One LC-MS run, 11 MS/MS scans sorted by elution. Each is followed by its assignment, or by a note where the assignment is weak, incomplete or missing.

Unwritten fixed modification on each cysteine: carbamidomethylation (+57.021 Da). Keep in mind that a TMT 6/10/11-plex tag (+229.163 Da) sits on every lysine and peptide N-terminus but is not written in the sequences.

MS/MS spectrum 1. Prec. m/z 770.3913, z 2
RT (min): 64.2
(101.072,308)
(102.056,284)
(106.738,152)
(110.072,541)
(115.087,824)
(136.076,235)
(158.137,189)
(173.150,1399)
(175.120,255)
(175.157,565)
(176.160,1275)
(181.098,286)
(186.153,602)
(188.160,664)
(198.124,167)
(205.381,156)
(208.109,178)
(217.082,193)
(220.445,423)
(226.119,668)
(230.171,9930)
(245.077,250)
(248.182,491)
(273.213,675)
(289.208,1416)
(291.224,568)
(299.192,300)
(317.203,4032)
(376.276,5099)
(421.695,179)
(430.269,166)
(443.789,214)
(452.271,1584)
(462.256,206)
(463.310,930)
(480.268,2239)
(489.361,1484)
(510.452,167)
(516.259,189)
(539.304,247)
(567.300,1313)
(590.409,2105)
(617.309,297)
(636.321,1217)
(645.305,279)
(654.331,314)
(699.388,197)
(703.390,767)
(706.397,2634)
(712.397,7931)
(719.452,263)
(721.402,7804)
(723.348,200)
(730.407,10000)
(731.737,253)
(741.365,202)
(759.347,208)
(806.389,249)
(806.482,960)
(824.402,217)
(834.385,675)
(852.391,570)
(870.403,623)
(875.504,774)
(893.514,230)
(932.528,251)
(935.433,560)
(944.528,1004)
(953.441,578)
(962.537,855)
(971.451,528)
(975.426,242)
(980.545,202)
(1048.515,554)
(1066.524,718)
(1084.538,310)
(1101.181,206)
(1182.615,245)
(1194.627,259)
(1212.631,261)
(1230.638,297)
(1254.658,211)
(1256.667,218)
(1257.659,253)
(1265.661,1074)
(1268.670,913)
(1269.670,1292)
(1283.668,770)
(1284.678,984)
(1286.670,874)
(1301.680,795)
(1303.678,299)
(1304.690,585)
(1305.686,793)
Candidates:
1) SYSS[Phospho]SETLK (leaning)
2) SYSSS[Phospho]ETLK (doubtful)
The doubt is over which residue is modified.
Fragment annotation for the first candidate: [(102.056, "imm E"), (136.076, "imm Y"), (230.171, "intact tag"), (289.208, "a1"), (317.203, "b1"), (376.276, "y1"), (452.271, "a2"), (462.256, "b2-H2O"), (480.268, "b2"), (489.361, "y2"), (539.304, "a3"), (567.300, "b3"), (590.409, "y3"), (636.321, "b4-H3PO4"), (719.452, "y4"), (721.402, "p-H3PO4 2+"), (723.348, "b5-H3PO4"), (806.482, "y5"), (852.391, "b6-H3PO4"), (875.504, "y6-H3PO4"), (953.441, "b7-H3PO4"), (962.537, "y7-H3PO4"), (1066.524, "b8-H3PO4")]

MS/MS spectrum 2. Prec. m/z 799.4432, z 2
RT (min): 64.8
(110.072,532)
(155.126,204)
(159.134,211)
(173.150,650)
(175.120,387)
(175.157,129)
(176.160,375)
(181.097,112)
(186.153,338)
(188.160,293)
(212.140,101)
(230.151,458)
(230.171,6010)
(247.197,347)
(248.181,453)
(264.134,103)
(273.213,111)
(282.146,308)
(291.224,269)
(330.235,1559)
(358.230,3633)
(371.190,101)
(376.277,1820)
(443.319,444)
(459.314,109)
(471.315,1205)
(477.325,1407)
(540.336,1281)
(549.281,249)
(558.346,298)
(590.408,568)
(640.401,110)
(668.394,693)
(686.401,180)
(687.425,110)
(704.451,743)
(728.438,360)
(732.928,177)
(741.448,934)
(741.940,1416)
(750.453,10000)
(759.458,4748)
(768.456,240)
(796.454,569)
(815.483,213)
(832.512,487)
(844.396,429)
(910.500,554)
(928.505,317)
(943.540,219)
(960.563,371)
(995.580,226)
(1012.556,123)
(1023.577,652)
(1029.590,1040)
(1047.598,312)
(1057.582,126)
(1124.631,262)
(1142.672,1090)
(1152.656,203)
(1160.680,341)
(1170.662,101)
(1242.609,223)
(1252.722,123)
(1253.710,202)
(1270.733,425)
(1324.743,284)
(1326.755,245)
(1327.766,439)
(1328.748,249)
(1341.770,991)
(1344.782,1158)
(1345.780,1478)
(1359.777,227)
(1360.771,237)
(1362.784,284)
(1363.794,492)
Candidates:
1) QLS[Phospho]QQNLTK (confident)
Fragment annotation: [(230.171, "intact tag"), (330.235, "a1"), (358.230, "b1"), (376.277, "y1"), (443.319, "a2"), (459.314, "y2-H2O"), (471.315, "b2"), (477.325, "y2"), (540.336, "b3-H3PO4"), (590.408, "y3"), (668.394, "b4-H3PO4"), (687.425, "y4-NH3"), (704.451, "y4"), (750.453, "p-H3PO4 2+"), (796.454, "b5-H3PO4"), (815.483, "y5-NH3"), (832.512, "y5"), (910.500, "b6-H3PO4"), (943.540, "y6-NH3"), (960.563, "y6"), (1023.577, "b7-H3PO4"), (1029.590, "y7-H3PO4"), (1124.631, "b8-H3PO4"), (1142.672, "y8-H3PO4")]

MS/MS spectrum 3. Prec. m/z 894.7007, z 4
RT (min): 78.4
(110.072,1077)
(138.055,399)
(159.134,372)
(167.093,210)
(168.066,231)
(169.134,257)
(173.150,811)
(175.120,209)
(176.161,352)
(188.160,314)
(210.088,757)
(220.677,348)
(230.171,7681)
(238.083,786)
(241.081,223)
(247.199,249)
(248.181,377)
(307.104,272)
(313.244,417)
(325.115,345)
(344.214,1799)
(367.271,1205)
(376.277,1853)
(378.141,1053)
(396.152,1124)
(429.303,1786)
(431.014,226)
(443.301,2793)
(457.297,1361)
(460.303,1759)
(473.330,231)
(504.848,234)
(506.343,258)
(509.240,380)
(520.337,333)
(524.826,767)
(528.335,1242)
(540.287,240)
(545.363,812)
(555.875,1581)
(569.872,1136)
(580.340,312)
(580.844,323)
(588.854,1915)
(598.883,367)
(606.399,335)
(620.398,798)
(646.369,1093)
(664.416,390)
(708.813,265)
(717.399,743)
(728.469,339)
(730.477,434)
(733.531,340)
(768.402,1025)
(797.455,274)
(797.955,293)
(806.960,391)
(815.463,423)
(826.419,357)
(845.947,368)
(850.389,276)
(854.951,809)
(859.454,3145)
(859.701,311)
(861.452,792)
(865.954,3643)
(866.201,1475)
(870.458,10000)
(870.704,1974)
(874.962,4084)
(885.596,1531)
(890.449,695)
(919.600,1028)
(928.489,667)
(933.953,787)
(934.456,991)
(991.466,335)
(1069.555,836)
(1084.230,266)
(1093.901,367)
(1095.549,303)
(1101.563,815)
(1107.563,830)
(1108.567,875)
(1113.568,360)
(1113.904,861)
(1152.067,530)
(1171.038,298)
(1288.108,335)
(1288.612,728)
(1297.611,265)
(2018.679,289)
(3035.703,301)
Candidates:
1) NLAKPGVTSTS[Phospho]DSEDEDDQEGEKK (doubtful)
2) NLAKPGVTS[Phospho]TSDSEDEDDQEGEKK (doubtful)
3) NLAKPGVTST[Phospho]SDSEDEDDQEGEKK (doubtful)
4) NLAKPGVTSTSDS[Phospho]EDEDDQEGEKK (doubtful)
The doubt is over which residue is modified.
Fragment annotation for the first candidate: [(230.171, "intact tag"), (344.214, "b1"), (367.271, "y2 2+"), (376.277, "y1"), (429.303, "a2"), (443.301, "b4 2+"), (457.297, "b2"), (460.303, "y4 2+"), (520.337, "b6 2+"), (524.826, "y5 2+"), (528.335, "b3"), (569.872, "b7 2+"), (580.340, "y6-NH3 2+"), (580.844, "y6-NH3 2+ 13C"), (588.854, "y6 2+"), (620.398, "b8 2+"), (646.369, "y7 2+"), (733.531, "y2"), (768.402, "y9 2+"), (885.596, "b4"), (919.600, "y4"), (933.953, "y12 2+"), (934.456, "y12 2+ 13C"), (991.466, "y13 2+")]

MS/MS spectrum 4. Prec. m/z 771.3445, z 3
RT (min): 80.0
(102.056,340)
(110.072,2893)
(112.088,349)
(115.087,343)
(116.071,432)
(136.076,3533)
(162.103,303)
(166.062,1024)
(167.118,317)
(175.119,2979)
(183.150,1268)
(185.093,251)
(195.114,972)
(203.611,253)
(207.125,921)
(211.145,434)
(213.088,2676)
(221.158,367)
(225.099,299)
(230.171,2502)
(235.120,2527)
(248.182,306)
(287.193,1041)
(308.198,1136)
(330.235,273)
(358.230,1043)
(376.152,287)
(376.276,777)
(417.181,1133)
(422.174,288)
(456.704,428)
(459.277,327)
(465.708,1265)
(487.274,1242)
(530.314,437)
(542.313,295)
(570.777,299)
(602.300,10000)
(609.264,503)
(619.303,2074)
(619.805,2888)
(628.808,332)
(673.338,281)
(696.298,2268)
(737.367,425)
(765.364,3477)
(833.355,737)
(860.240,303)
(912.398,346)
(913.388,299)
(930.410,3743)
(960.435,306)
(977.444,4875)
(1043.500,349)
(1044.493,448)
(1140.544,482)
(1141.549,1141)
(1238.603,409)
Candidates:
1) GAEDYPDPPLPHSYSS[Phospho]DR (tentative)
2) GAEDYPDPPLPHSYS[Phospho]SDR (tentative)
3) GAEDYPDPPLPHS[Phospho]YSSDR (doubtful)
The doubt is over which residue is modified.
Fragment annotation for the first candidate: [(102.056, "imm E"), (110.072, "imm H"), (112.088, "imm R-NH3"), (136.076, "imm Y"), (167.118, "internal PP-CO"), (175.119, "y1"), (183.150, "internal PL-CO"), (185.093, "internal PD-CO"), (195.114, "internal PP"), (207.125, "internal PH-CO"), (211.145, "internal PL"), (213.088, "internal PD"), (225.099, "internal HS"), (230.171, "intact tag"), (235.120, "internal PH"), (287.193, "b1"), (308.198, "internal PPL"), (330.235, "a2"), (358.230, "b2"), (376.152, "internal DYP"), (417.181, "y7-H3PO4 2+"), (459.277, "a3"), (465.708, "y8-H3PO4 2+"), (487.274, "b3"), (542.313, "internal PPLPH"), (570.777, "y10-H3PO4 2+"), (602.300, "b4"), (609.264, "y5-H3PO4"), (619.303, "y11-H3PO4 2+"), (619.805, "y11-H3PO4 2+ 13C"), (696.298, "y6-H3PO4"), (737.367, "a5"), (765.364, "b5"), (833.355, "y7-H3PO4"), (930.410, "y8-H3PO4"), (977.444, "b7"), (1043.500, "y9-H3PO4"), (1140.544, "y10-H3PO4")]

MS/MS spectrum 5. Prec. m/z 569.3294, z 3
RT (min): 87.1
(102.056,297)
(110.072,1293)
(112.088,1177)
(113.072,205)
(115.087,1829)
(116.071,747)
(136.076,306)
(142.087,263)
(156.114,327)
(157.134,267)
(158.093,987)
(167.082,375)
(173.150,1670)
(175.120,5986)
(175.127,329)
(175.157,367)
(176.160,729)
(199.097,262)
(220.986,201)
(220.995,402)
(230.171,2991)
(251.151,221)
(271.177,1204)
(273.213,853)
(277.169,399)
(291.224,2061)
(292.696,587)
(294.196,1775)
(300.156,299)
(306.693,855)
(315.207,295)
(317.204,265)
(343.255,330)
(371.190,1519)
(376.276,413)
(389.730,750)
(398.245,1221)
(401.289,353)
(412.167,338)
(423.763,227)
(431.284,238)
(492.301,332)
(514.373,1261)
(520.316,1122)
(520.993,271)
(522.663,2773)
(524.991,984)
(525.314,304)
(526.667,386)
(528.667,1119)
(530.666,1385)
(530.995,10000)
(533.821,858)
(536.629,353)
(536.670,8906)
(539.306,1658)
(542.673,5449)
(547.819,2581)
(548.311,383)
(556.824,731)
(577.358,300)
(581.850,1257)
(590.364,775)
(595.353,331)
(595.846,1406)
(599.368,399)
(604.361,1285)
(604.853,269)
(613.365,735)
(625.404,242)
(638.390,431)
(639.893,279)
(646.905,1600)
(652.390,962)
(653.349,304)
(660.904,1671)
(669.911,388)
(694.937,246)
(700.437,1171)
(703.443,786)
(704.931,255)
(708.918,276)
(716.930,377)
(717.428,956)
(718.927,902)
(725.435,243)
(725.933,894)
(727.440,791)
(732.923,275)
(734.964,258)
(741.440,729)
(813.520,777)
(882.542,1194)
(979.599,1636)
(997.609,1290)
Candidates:
1) SRRPS[Phospho]LGELLLR (fairly confident)
Fragment annotation: [(102.056, "imm E"), (112.088, "imm R-NH3"), (158.093, "y1-NH3"), (175.120, "y1"), (230.171, "intact tag"), (271.177, "y2-NH3"), (300.156, "internal LGE"), (306.693, "b3-NH3 2+"), (315.207, "b3 2+"), (317.204, "b1"), (398.245, "b5-H3PO4 2+"), (401.289, "y3"), (514.373, "y4"), (536.670, "p-H3PO4 3+"), (547.819, "b8-H3PO4 2+"), (604.361, "b9-H3PO4 2+"), (625.404, "y5-H2O"), (653.349, "b9 2+"), (660.904, "b10-H3PO4 2+"), (700.437, "y6"), (813.520, "y7"), (882.542, "y8-H3PO4"), (979.599, "y9-H3PO4")]

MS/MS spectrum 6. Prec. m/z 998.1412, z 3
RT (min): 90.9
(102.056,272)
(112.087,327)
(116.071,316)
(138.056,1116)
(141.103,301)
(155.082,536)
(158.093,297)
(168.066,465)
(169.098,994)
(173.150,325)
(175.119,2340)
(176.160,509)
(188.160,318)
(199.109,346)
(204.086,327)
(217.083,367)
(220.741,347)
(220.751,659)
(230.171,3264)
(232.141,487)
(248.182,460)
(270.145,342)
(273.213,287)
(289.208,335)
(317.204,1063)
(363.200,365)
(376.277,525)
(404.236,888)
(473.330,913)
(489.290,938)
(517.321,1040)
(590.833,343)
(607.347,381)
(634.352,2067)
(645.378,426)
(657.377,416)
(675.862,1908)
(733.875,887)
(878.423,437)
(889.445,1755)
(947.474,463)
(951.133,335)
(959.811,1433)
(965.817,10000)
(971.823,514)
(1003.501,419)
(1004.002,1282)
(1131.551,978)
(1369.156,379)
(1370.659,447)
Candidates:
1) SSIQEDGVS[Phospho]EVSDKDEDSLASTR (tentative)
2) SSIQEDGVSEVS[Phospho]DKDEDSLASTR (tentative)
The doubt is over which residue is modified.
Fragment annotation for the first candidate: [(102.056, "imm E"), (112.087, "imm R-NH3"), (158.093, "y1-NH3"), (175.119, "y1"), (230.171, "intact tag"), (289.208, "a1"), (317.204, "b1"), (363.200, "y3"), (404.236, "b2"), (517.321, "b3"), (634.352, "y6"), (645.378, "b4"), (675.862, "y10 2+"), (878.423, "y8"), (889.445, "b6"), (1003.501, "y17-H3PO4 2+")]

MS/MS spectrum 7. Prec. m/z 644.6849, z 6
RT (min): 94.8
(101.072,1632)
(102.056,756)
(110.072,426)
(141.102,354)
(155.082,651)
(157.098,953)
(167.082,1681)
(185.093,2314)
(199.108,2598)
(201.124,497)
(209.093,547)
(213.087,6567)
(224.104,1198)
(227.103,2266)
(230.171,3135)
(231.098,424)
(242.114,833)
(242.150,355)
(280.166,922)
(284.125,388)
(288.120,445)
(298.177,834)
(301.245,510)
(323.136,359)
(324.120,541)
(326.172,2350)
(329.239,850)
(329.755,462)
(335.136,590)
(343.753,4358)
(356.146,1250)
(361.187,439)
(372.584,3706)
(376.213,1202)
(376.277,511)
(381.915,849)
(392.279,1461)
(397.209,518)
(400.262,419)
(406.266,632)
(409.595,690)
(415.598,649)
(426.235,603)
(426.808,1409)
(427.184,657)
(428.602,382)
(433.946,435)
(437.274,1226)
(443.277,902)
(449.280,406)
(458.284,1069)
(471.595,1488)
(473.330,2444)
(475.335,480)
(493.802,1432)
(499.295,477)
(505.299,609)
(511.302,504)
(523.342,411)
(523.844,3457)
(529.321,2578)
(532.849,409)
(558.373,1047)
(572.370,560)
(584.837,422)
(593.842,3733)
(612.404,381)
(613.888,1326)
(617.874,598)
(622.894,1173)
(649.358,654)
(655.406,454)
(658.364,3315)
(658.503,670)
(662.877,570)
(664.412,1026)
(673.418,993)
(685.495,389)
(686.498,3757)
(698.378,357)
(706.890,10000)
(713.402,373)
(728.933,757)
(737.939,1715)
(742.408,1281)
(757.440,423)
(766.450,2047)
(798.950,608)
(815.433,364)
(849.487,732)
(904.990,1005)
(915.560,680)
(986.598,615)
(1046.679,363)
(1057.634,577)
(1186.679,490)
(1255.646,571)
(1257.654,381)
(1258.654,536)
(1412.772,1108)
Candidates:
1) VKPPPS[Phospho]PTTEGPSLQPDLAPEEAAGTQRPK (confident)
Fragment annotation: [(101.072, "imm Q"), (102.056, "imm E"), (155.082, "internal GP"), (157.098, "internal PS-CO"), (167.082, "internal PS-H2O"), (185.093, "internal PS"), (199.108, "internal PT"), (201.124, "internal SL"), (209.093, "internal PE-H2O"), (213.087, "internal PD"), (224.104, "internal GPS-H2O"), (227.103, "internal PE"), (230.171, "intact tag"), (231.098, "internal TE"), (242.114, "internal GPS"), (242.150, "internal LQ"), (280.166, "internal PSL-H2O"), (284.125, "internal EGP"), (288.120, "internal TEG"), (298.177, "internal PSL"), (301.245, "a1"), (326.172, "internal PDL"), (329.239, "b1"), (343.753, "b2 2+"), (356.146, "internal PEE"), (376.277, "y1"), (392.279, "b3 2+"), (397.209, "internal PDLA"), (426.235, "internal PSLQ"), (427.184, "internal APEE"), (449.280, "y6-H2O 2+"), (458.284, "y6 2+"), (471.595, "y11 3+"), (473.330, "y2"), (493.802, "y7 2+"), (523.844, "b6-H3PO4 2+"), (529.321, "y8 2+"), (572.370, "b7-H3PO4 2+"), (584.837, "y9-H2O 2+"), (593.842, "y9 2+"), (612.404, "y3-NH3"), (622.894, "b8-H3PO4 2+"), (649.358, "y10-H2O 2+"), (658.364, "y10 2+"), (658.503, "a2"), (662.877, "b8-H2O 2+"), (673.418, "b9-H3PO4 2+"), (686.498, "b2"), (698.378, "y11-NH3 2+"), (706.890, "y11 2+"), (713.402, "b9-H2O 2+"), (737.939, "b10-H3PO4 2+"), (742.408, "y12 2+"), (766.450, "b11-H3PO4 2+"), (798.950, "y13 2+"), (815.433, "b11 2+"), (904.990, "y15 2+"), (915.560, "y6"), (986.598, "y7"), (1046.679, "b6-H3PO4"), (1057.634, "y8"), (1186.679, "y9"), (1412.772, "y11")]

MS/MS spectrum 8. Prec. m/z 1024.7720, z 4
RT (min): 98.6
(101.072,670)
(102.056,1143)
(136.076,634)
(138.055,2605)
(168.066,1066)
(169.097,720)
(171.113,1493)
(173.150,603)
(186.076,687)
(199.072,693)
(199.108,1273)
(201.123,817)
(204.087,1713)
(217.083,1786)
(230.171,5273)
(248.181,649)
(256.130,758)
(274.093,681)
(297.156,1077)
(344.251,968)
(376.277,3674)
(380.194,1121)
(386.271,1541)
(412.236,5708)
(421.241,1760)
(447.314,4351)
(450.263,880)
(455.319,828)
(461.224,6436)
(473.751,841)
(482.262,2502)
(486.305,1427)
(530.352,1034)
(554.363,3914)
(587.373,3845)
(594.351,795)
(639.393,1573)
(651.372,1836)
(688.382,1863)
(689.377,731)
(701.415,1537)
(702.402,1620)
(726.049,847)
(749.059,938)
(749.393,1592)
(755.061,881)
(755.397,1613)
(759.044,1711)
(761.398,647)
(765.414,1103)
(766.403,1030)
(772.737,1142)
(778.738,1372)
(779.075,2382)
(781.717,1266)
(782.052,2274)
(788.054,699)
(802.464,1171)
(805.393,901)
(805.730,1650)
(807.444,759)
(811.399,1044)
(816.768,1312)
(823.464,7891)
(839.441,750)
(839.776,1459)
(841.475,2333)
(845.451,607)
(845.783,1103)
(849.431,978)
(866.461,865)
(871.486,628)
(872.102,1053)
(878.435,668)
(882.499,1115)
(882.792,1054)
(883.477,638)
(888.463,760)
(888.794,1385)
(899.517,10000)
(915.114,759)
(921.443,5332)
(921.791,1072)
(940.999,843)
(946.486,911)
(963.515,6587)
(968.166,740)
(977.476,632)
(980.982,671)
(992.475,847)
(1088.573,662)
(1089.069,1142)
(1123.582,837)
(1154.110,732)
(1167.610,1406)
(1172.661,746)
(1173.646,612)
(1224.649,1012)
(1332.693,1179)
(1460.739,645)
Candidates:
1) RVS[Phospho]GPDPKPGSNCSPAQSALSEVSSVPTNGM[Oxidation]AK (fairly confident)
Fragment annotation: [(101.072, "imm Q"), (102.056, "imm E"), (230.171, "intact tag"), (256.130, "internal SPA"), (297.156, "internal PAQ"), (376.277, "y1"), (386.271, "b1"), (412.236, "b6-H3PO4 2+"), (447.314, "y2"), (450.263, "y7-CH4SO 2+"), (461.224, "b6 2+"), (473.751, "y7-NH3 2+"), (482.262, "y7 2+"), (530.352, "y3-CH4SO"), (554.363, "b3-H3PO4"), (587.373, "y4-CH4SO"), (594.351, "y3"), (639.393, "b8-H3PO4 2+"), (651.372, "y4"), (688.382, "b8 2+"), (701.415, "y5-CH4SO"), (765.414, "y5"), (802.464, "y6-CH4SO"), (811.399, "b19 3+"), (823.464, "b6-H3PO4"), (849.431, "y6-NH3"), (866.461, "y6"), (899.517, "y7-CH4SO"), (921.443, "b6"), (946.486, "y7-NH3"), (963.515, "y7"), (980.982, "b14-NH3 2+"), (1088.573, "b17-H3PO4 2+"), (1089.069, "b17-H3PO4 2+ 13C"), (1167.610, "b19-H3PO4 2+")]

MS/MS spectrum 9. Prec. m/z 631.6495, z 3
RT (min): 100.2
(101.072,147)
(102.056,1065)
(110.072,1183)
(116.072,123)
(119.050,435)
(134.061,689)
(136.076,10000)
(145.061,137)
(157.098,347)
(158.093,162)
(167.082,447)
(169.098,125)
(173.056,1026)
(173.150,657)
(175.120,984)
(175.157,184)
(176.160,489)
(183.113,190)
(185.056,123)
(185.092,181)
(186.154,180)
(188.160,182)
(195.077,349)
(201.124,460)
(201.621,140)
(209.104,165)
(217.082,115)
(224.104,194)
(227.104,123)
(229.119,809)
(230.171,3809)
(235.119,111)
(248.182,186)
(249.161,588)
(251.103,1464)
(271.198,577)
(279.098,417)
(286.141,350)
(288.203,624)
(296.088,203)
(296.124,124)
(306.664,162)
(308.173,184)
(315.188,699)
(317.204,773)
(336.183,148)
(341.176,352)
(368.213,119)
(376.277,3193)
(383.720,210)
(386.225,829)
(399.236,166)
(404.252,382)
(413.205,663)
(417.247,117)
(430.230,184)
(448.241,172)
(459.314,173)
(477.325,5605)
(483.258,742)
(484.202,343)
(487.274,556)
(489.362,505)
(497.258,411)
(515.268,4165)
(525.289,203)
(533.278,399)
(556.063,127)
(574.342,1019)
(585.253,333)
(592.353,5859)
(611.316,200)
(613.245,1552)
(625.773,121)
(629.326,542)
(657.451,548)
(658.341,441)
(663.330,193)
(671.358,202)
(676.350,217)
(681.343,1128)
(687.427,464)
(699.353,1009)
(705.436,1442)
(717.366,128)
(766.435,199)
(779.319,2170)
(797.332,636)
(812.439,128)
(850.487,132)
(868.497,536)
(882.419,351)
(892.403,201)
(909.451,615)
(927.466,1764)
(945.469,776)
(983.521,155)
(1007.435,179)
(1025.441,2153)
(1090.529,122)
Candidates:
1) SS[Phospho]EPSIDYLDTK (confident)
Fragment annotation: [(102.056, "imm E"), (136.076, "imm Y"), (157.098, "internal PS-CO"), (167.082, "internal PS-H2O"), (183.113, "internal SI-H2O"), (185.092, "internal PS"), (201.124, "internal SI"), (217.082, "internal DT"), (227.104, "internal EP"), (229.119, "internal ID"), (230.171, "intact tag"), (251.103, "internal DY-CO"), (279.098, "internal DY"), (317.204, "b1"), (376.277, "y1"), (386.225, "b2-H3PO4"), (413.205, "internal PSID"), (459.314, "y2-H2O"), (477.325, "y2"), (483.258, "y6-H2O 2+"), (484.202, "b2"), (515.268, "b3-H3PO4"), (574.342, "y3-H2O"), (585.253, "a3"), (592.353, "y3"), (613.245, "b3"), (687.427, "y4-H2O"), (699.353, "b5-H3PO4"), (705.436, "y4"), (779.319, "b5-H2O"), (797.332, "b5"), (812.439, "b6-H3PO4"), (850.487, "y5-H2O"), (868.497, "y5"), (892.403, "b6-H2O"), (927.466, "b7-H3PO4"), (983.521, "y6"), (1007.435, "b7-H2O"), (1025.441, "b7"), (1090.529, "b8-H3PO4")]

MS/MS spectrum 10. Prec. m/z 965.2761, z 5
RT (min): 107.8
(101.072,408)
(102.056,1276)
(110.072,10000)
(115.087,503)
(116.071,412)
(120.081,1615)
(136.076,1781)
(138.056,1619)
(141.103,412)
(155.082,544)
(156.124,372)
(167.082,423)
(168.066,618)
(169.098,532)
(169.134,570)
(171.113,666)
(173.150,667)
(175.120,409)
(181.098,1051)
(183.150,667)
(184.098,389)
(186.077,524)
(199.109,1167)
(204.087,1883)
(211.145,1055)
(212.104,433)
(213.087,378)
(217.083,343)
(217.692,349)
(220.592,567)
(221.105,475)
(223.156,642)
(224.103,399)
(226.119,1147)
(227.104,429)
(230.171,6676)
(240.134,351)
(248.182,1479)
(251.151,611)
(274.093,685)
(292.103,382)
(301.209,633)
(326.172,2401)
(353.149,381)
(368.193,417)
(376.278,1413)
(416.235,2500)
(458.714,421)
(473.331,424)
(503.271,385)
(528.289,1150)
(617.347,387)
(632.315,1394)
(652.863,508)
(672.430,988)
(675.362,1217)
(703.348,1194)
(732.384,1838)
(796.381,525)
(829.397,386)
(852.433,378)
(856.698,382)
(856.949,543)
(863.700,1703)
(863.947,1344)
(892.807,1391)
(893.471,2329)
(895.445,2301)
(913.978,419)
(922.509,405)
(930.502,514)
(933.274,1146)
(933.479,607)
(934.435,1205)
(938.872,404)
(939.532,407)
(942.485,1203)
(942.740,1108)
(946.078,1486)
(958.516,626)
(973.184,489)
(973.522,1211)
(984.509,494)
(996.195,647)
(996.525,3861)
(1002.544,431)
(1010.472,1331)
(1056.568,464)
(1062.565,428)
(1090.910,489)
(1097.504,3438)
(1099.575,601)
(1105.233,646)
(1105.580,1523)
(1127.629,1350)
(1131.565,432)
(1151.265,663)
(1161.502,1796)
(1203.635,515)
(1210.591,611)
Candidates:
1) ADSEASSGPLLDDKASSKNDLQS[Phospho]PTEHISDYGFGGVM[Oxidation]GR (tentative)
2) ADSEASSGPLLDDKAS[Phospho]SKNDLQSPTEHISDYGFGGVM[Oxidation]GR (doubtful)
3) ADSEASSGPLLDDKASS[Phospho]KNDLQSPTEHISDYGFGGVM[Oxidation]GR (doubtful)
4) ADSEASSGPLLDDKASSKNDLQSPT[Phospho]EHISDYGFGGVM[Oxidation]GR (doubtful)
The doubt is over which residue is modified.
Fragment annotation for the first candidate: [(101.072, "imm Q"), (102.056, "imm E"), (110.072, "imm H"), (120.081, "imm F"), (136.076, "imm Y"), (175.120, "y1"), (230.171, "intact tag"), (301.209, "b1"), (416.235, "b2"), (503.271, "b3"), (528.289, "y6-CH4SO"), (632.315, "b4"), (675.362, "y7-CH4SO"), (703.348, "b5"), (732.384, "y8-CH4SO"), (796.381, "y8"), (892.807, "b20 3+"), (895.445, "y9-CH4SO"), (913.978, "b14-H2O 2+"), (930.502, "b21 3+"), (934.435, "b8"), (958.516, "b15 2+"), (973.184, "b22 3+"), (973.522, "b22 3+ 13C"), (1010.472, "y10-CH4SO"), (1097.504, "y11-CH4SO"), (1161.502, "y11"), (1210.591, "y12-CH4SO")]

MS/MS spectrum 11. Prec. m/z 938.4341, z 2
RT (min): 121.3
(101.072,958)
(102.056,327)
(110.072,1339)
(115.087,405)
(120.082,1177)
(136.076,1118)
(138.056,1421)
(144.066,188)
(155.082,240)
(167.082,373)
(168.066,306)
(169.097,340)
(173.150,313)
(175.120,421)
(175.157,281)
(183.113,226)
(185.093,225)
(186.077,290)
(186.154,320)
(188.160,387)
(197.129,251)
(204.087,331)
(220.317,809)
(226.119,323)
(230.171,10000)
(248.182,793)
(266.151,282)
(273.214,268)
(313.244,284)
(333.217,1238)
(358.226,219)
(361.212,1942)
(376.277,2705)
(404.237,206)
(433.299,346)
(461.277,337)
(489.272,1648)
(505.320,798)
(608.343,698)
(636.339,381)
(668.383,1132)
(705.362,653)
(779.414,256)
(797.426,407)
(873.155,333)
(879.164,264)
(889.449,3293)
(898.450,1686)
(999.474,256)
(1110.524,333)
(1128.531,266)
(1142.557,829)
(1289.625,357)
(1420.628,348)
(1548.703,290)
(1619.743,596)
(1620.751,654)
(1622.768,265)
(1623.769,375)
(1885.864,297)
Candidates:
1) MQFS[Phospho]FEEYEK (confident)
Fragment annotation: [(101.072, "imm Q"), (102.056, "imm E"), (120.082, "imm F"), (136.076, "imm Y"), (230.171, "intact tag"), (333.217, "a1"), (361.212, "b1"), (376.277, "y1"), (461.277, "a2"), (489.272, "b2"), (505.320, "y2"), (608.343, "a3"), (636.339, "b3"), (668.383, "y3"), (705.362, "b4-H3PO4"), (779.414, "y4-H2O"), (797.426, "y4"), (889.449, "p-H3PO4 2+"), (1110.524, "b7-H3PO4"), (1142.557, "y7-H3PO4"), (1289.625, "y8-H3PO4")]

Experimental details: The sample under study is from Mus musculus. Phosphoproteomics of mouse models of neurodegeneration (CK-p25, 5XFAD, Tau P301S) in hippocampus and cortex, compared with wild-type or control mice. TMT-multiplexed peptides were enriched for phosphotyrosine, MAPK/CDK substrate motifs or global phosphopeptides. Sample details: method: TMT labelled, phosphopeptide enrichment, LC-MS/MS. The protein sample was treated with trypsin for digestion. Fragmentation = HCD.